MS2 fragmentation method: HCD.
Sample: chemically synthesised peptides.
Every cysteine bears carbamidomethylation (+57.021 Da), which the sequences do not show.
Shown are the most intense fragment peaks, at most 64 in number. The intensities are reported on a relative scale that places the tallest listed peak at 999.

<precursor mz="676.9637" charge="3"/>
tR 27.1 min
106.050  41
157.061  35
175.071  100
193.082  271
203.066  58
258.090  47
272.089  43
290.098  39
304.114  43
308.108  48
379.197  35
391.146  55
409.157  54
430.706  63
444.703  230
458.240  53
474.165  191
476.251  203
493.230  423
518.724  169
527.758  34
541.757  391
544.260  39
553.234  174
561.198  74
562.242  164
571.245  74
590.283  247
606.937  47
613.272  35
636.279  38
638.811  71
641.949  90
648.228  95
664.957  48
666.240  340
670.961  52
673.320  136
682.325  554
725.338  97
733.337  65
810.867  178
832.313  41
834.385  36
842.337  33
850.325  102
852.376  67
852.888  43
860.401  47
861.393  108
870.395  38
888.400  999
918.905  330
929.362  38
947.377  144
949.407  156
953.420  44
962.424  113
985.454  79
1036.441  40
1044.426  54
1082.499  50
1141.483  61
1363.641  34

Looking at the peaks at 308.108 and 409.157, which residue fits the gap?
With a residue mass of 101.048, threonine (T) matches the gap of 101.049.

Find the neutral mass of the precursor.
(m/z − 1.00728) × 3 = 2027.869 Da.

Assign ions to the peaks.
y1 106.05; y2 193.08; y3 308.11; y4 409.16; y6 666.24; y8 850.33; y9 947.38; y10 1044.43; y11 1141.48; b6 725.34; b7 888.40; b7++ 444.70; b8 985.45; b8++ 493.23; b9 1082.50; b9++ 541.76; b10++ 590.28; b11++ 638.81; b12 1363.64; b12++ 682.33; b14++ 810.87; b15++ 861.39; b16++ 918.91; b17++ 962.42; y2-H2O 175.07; y3-H2O 290.10; y4-H2O 391.15; y6-H2O 648.23; y8-H2O 832.31; y9-H2O 929.36; b7-H2O 870.40; b12-H2O++ 673.32; b17-H2O++ 953.42; a7 860.40; prec-H2O+++ 670.96; int(DS) 203.07; int(PC) 258.09; int(TDS) 304.11; int(PPPS) 379.20; int(PCTD) 474.17; int(PPPPS) 476.25; int(PCTDS) 561.20; int(PPPSPC) 636.28

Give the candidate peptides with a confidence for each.
1) SYSHHLYPPPPSPCTDSS (99%)

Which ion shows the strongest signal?
m/z 888.400 is identified as b7, representing the first 7 residues (SYSHHLY), charge 1+.

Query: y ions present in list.
y1, y2, y3, y4, y6, y8, y9, y10 and y11.

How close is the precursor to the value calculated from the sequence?
With a calculated m/z of 676.9634, the error comes to +0.5 ppm.

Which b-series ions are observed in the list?
b6, b7, b8, b9, b10, b11, b12, b14, b15, b16 and b17.